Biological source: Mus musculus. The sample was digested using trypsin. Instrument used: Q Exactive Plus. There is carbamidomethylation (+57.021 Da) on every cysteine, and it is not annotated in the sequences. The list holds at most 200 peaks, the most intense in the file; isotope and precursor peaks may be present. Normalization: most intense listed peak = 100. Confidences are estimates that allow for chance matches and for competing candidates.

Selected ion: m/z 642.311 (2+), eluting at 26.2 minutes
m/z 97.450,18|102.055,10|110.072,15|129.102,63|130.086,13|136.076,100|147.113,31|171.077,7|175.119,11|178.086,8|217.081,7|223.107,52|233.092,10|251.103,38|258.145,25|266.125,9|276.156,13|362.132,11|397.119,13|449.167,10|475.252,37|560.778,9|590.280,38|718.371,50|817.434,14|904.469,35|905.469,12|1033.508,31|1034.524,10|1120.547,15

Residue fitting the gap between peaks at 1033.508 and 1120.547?
A difference of 87.039 is observed; it matches serine (S), residue mass 87.032.

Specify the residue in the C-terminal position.
Lysine (K)

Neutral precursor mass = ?
1282.607 Da, the result of (m/z minus 1.00728) times 2.

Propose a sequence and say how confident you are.
YSESVKDAQEK
Confidence: high

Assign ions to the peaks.
ion	m/z
y1	147.11
y2	276.16
y4	475.25
y5	590.28
y6	718.37
y7	817.43
y8	904.47
y9	1033.51
y10	1120.55
y10++	560.78
b2	251.10
y1-H2O	129.10
y1-NH3	130.09
y2-H2O	258.15
b2-H2O	233.09
b3-H2O	362.13
b4-H2O	449.17
a2	223.11
internal SE	217.08
immonium E	102.06
immonium Y	136.08
y8 iso1	905.47

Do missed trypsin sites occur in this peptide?
Missed sites: 1, after K6.

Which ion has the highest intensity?
At m/z 136.076: immonium Y, corresponding to the immonium ion of tyrosine.